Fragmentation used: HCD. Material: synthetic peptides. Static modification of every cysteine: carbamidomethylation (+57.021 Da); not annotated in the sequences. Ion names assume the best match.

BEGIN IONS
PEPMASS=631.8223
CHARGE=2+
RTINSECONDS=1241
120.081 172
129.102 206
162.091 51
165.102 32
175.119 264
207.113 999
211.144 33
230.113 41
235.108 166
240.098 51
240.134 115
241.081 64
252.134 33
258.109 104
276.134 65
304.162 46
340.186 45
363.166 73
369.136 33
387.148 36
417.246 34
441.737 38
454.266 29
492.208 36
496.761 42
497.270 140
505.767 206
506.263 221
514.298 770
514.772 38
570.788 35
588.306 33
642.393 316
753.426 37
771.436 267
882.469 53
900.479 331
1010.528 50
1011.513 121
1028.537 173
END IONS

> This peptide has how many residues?
10 residues long.

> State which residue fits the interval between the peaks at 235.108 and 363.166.
Difference 128.058, in line with glutamine (Q) (residue mass 128.059).

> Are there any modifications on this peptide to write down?
Modifications to report: none.

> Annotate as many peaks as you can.
imm(F)	120.081
y1	175.119
a2	207.113
int. PL	211.144
int. QE-CO	230.113
b2	235.108
int. QE-H2O	240.098
int. QE	258.109
int. FQ	276.134
y2	304.162
int. PLE	340.186
b3	363.166
int. QEE	387.148
y3	417.246
y7-H2O^2	441.737
b4	492.208
y4-NH3	497.270
y8-H2O^2	505.767
y8-NH3^2	506.263
y4	514.298
y8^2	514.772
y9^2	588.306
y5	642.393
y6-H2O	753.426
y6	771.436
y7-H2O	882.469
y7	900.479
y8-H2O	1010.528
y8-NH3	1011.513
y8	1028.537

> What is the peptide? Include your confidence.
SFQEEKPLER (0.99)